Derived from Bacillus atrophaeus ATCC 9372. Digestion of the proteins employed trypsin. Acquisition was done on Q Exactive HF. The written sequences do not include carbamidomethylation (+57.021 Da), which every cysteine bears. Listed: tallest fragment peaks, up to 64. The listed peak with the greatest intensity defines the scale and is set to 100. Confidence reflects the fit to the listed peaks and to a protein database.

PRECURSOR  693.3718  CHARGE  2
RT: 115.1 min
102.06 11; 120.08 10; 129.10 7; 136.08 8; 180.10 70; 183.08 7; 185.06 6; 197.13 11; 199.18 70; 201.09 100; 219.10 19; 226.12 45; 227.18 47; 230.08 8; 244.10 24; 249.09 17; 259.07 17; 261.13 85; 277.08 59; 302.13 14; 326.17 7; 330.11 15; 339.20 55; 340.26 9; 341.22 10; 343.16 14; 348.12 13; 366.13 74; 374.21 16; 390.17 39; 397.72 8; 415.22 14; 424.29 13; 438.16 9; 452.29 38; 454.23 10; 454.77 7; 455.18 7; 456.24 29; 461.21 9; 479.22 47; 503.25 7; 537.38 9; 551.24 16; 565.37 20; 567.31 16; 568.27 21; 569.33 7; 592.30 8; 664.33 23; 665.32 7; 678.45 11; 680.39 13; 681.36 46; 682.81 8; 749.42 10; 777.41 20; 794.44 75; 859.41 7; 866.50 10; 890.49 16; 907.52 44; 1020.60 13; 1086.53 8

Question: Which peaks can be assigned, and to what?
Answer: 102.06 = immonium E; 199.18 = a2; 201.09 = y2-H2O; 219.10 = y2; 226.12 = int PQ; 227.18 = b2; 230.08 = int ND; 249.09 = int M[+15.9949]E-CO; 259.07 = int M[+15.9949]E-H2O; 261.13 = int LM[+15.9949]; 277.08 = int M[+15.9949]E; 302.13 = y3-CH4SO; 339.20 = int PQL; 340.26 = int LIL; 341.22 = b3; 343.16 = int LND; 348.12 = y3-H2O; 366.13 = y3; 374.21 = int ILM[+15.9949]; 390.17 = int LM[+15.9949]E; 415.22 = y4-CH4SO; 452.29 = int PQLI; 454.23 = int DPQL; 456.24 = b4; 461.21 = y4-H2O; 479.22 = y4; 503.25 = int ILM[+15.9949]E; 565.37 = int PQLIL; 592.30 = y5; 664.33 = b6-NH3; 681.36 = b6; 777.41 = b7-NH3; 794.44 = b7; 890.49 = b8-NH3; 907.52 = b8; 1020.60 = b9

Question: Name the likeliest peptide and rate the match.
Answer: LLNDPQLILM[+15.9949]EA
How sure: 99%

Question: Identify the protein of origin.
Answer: Dihydrolipoamide acetyltransferase component of pyruvate dehydrogenase complex (BATR1942_05070, A0ABM5LW19), residues 433 to 444.

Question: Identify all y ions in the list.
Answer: y2, y3, y4 and y5.

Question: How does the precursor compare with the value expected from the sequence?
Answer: The calculated m/z comes out at 693.3709, for an error of +1.3 ppm.

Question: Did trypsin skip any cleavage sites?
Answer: No, none.